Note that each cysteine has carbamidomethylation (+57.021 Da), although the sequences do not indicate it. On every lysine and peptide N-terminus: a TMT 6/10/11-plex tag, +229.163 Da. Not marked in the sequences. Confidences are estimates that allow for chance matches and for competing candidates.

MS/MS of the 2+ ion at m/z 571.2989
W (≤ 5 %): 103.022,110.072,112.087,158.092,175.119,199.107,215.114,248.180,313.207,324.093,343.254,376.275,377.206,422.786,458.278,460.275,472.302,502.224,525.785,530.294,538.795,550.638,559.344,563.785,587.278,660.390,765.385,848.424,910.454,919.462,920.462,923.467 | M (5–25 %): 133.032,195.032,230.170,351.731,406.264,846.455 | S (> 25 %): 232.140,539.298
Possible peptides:
1. M[Oxidation]FVTADGR | 90%
Modified residues: oxidation on M1 | Molecular formula: C46[13C]4H81N12[15N]O15S | Error: +2.8 ppm | Matched intensity: 73% | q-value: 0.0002 | Species: Oceanidesulfovibrio marinus | Order taken from the database: F2-D6
Ion assignments:
| m/z | ion |
|---|---|
| 112.087 | imm R-NH3 |
| 158.092 | y1-NH3 |
| 175.119 | y1 |
| 215.114 | y2-NH3 |
| 230.170 | whole tag |
| 232.140 | y2 |
| 377.206 | b1 |
| 460.275 | b2-CH4SO |
| 502.224 | y5-NH3 |
| 539.298 | precursor-CH4SO++ |
| 559.344 | b3-CH4SO |
| 660.390 | b4-CH4SO |
| 765.385 | y7 |
| 846.455 | b6-CH4SO |
| 910.454 | b6 |

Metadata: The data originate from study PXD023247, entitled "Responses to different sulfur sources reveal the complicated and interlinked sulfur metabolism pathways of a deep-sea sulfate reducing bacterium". Species sampled: Oceanidesulfovibrio marinus. Cells lysed by sonication in 8 M urea; reduced, alkylated, trypsin digested; TMT labelled, pooled; high-pH reverse-phase fractionation; nanoLC-MS/MS on Q Exactive Plus, NSI positive mode, data-dependent acquisition. The sample: run type: fraction series; strain: CS1; material: cells. The digesting enzyme was trypsin. Recorded with HCD fragmentation (instrument: Q Exactive Plus).